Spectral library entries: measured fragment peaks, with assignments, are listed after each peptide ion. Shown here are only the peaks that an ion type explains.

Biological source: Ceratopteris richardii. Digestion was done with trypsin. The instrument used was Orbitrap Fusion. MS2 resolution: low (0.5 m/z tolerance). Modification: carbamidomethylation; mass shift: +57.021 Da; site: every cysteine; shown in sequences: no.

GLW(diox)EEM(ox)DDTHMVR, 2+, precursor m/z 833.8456
'825.0': 999 (prec-H2O++)
'749.0': 602 (y11++)
'1262.5': 515 (b10)
'1020.4': 477 (y8)
'1492.5': 472 (b12)
'542.3': 436 (y4)
'1149.4': 432 (y9)
'643.3': 417 (y5)
'873.4': 391 (y7)
'1278.5': 389 (y10)
'758.4': 367 (y6)
'1393.6': 327 (b11)
'405.2': 324 (y3)
'1150.4': 238 (y9 isotope)
'1493.6': 210 (b12 isotope)
'1021.5': 205 (y8 isotope)
'389.1': 190 (b3)
'909.2': 173 (b7)
'1279.6': 153 (y10 isotope)
'644.3': 141 (y5 isotope)
'1394.5': 141 (b11 isotope)
'874.4': 130 (y7 isotope)
'1024.3': 125 (b8)
'1125.4': 117 (b9)
'647.3': 117 (b5)
'1263.3': 107 (b10 isotope)
'776.2': 98 (b6-H2O)
'1107.4': 97 (b9-H2O)
'1260.6': 94 (y10-H2O)
'1244.4': 77 (b10-H2O)
Match probability: 0.90

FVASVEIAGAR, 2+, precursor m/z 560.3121
'551.1': 999 (prec-H2O++)
'873.5': 292 (y9)
'616.4': 269 (y6)
'487.5': 147 (y5)
'374.3': 143 (y4)
'247.1': 111 (b2)
'246.3': 86 (y2)
'219.3': 83 (a2)
'504.3': 78 (b5)
'945.5': 69 (b10)
Match probability: 0.98

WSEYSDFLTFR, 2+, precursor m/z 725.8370
'885.4': 999 (y7)
'1177.6': 962 (y9)
'1048.6': 722 (y8)
'423.2': 716 (y3)
'683.3': 430 (y5)
'536.2': 407 (y4)
'798.3': 393 (y6)
'716.7': 378 (prec-H2O++)
'1049.6': 299 (y8 isotope)
'1178.6': 275 (y9 isotope)
'1264.6': 273 (y10)
'886.4': 253 (y7 isotope)
'684.4': 241 (y5 isotope)
'322.2': 209 (y2)
'385.2': 163 (b3-H2O)
'566.2': 154 (b4)
'768.3': 139 (b6)
'799.4': 137 (y6 isotope)
'403.2': 121 (b3)
'274.1': 117 (b2)
'1265.6': 112 (y10 isotope)
'1028.5': 107 (b8)
Match probability: 0.99

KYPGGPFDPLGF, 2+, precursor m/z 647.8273
'862.4': 999 (b8)
'639.1': 953 (prec-H2O++)
'1003.5': 804 (y10)
'1072.6': 576 (b10)
'433.2': 547 (y4)
'1073.8': 416 (b10 isotope)
'503.3': 297 (b5)
'223.0': 170 (y2)
'1148.5': 150 (y11-H2O)
'292.1': 144 (b2)
Match probability: 0.99